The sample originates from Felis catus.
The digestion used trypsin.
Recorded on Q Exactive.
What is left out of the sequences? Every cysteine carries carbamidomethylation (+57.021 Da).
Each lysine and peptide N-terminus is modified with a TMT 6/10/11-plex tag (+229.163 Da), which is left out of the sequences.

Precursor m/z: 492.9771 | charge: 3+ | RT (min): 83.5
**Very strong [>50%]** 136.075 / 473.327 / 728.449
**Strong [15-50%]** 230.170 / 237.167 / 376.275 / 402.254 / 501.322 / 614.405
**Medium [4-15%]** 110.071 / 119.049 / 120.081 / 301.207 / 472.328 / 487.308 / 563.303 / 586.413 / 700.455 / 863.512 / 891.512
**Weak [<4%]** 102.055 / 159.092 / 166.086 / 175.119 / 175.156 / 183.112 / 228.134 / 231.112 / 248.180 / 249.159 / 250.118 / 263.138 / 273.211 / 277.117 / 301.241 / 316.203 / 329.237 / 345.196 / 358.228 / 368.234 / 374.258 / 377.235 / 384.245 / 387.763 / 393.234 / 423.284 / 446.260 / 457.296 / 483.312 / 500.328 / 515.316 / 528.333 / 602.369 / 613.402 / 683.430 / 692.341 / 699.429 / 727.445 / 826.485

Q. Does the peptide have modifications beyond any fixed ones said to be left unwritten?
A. The answer is no.

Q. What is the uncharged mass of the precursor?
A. By the relation M = (m/z − 1.00728) × 3, M is 1475.909 Da.

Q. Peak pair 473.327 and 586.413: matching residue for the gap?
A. The spacing comes out at 113.086. That corresponds to leucine or isoleucine (L/I), residue mass 113.084.

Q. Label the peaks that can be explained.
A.
y1 +K 376.275
y2 +P 473.327
y2^2 237.167
y3 +L 586.413
y5 +NY 863.512
b1 +A 301.207
b2 +T 402.254
b3 +V 501.322
b4 +L 614.405
b5 +N 728.449
b6 +Y 891.512
b2-18 384.245
b3-18 483.312
a1 273.211
a2 374.258
a5 700.455
int(LN) 228.134
immonium Y 136.075
whole tag 230.170

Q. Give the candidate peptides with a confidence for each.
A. ATVLNYLPK
How sure: 0.99
Runners-up: nothing close